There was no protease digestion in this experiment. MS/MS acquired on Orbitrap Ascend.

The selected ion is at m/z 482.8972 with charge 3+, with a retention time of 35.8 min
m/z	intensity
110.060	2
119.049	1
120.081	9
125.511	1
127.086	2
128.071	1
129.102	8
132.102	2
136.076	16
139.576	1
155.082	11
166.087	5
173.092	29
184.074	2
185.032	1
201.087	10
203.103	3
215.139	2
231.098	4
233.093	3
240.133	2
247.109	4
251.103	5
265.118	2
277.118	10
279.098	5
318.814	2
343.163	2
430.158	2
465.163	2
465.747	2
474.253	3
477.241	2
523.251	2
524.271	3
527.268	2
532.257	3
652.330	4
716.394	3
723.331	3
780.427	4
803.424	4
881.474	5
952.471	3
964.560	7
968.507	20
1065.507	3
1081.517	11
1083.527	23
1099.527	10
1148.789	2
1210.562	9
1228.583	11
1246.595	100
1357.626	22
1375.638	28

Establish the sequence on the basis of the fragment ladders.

In neutral form, the 3+ precursor at m/z 482.8972 has a mass of 1445.670 Da.

From a start of water plus a proton (19.018), the y ions read from the C-terminal end:
y1 166.087: +147.069 = F
y ion 524.271: +358.184 = unidentified residues
y ion 652.330: +128.059 = Q
y ion 780.427: +128.097 = K
y ion 881.474: +101.047 = T
y ion 968.507: +87.033 = S
y ion 1083.527: +115.020 = D
y ion 1246.595: +163.068 = Y
y ion 1375.638: +129.043 = E
The gap from the last y ion to the whole peptide (MH+) is 71.04, which corresponds to A

Putting the steps together: AEYDSTKQ[gap 358.184]F. This is not a full sequence.

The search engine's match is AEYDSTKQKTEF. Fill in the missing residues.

358.184: KTE, 358.185 by calculation
Peptide mass: 1445.667 Da (calculated).

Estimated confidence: 99%
Peak assignments: imm F = 120.081, imm Y = 136.076, y1 = 166.087, a2 = 173.092, b2 = 201.087, internal TE-CO = 203.103, internal TE = 231.098, internal YD-CO = 251.103, y2-H2O = 277.118, internal YD = 279.098, y4 = 524.271, y5 = 652.330, y6 = 780.427, y7 = 881.474, y8 = 968.507, y9 = 1083.527, y10-H2O = 1228.583, y10 = 1246.595, y11-H2O = 1357.626, y11 = 1375.638